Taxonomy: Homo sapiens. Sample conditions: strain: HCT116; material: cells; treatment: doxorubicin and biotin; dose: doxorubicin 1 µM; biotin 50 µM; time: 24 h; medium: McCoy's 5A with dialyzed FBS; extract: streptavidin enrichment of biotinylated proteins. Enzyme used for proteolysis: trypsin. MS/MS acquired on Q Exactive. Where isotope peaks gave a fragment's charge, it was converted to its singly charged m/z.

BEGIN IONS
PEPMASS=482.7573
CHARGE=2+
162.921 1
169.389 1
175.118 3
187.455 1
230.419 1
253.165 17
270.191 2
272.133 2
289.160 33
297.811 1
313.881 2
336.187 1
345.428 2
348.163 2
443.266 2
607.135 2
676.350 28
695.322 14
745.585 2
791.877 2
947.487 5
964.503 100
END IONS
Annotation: {"y1 +R": 175.118, "y2 +N": 289.160, "y6": 695.322, "y6(2+)": 348.163, "b2 +LR": 270.191, "b6": 676.350, "y2-17": 272.133, "b2-17": 253.165, "prec": 964.503}
Rank 1: LRPHGDNR 55%